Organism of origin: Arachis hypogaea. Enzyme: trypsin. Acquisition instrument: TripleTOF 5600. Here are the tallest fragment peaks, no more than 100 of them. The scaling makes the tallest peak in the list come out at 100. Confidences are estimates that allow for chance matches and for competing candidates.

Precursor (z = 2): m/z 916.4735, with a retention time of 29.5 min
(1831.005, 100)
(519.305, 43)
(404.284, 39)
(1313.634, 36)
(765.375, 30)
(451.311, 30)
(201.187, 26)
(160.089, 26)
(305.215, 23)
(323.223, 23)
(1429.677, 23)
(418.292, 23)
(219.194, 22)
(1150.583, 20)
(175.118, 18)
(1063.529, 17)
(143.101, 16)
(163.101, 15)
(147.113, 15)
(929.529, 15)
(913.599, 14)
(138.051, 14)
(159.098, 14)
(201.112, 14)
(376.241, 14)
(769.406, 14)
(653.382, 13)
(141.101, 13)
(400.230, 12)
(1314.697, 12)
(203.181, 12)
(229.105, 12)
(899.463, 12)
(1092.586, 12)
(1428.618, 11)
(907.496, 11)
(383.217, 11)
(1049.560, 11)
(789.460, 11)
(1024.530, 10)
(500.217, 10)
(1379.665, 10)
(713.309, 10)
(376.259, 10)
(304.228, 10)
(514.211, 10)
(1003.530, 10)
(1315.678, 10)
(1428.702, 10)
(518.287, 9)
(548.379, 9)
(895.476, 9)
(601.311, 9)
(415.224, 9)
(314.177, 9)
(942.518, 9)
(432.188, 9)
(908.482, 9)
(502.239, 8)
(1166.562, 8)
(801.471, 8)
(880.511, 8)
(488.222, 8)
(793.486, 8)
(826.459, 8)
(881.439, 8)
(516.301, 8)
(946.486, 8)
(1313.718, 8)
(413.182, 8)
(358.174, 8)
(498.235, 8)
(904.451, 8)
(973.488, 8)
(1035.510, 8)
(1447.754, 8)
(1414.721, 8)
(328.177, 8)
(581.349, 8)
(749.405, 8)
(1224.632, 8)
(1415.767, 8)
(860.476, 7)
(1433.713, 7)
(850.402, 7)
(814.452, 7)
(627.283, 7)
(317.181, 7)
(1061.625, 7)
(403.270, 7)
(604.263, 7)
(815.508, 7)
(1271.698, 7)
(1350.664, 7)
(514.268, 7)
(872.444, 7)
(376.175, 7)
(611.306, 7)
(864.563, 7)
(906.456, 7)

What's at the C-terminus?
Arginine [R].

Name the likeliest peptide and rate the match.
* [iTRAQ8plex]-VDYSGFMTINPQR	99%

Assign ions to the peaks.
175.118 y1; 400.230 y3; 404.284 b1; 514.268 y4; 519.305 b2; 769.406 b4; 973.488 b6; 1063.529 y9; 1150.583 y10; 1313.634 y11; 1414.721 b10-H2O

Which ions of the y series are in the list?
y1, y3, y4, y9, y10 and y11.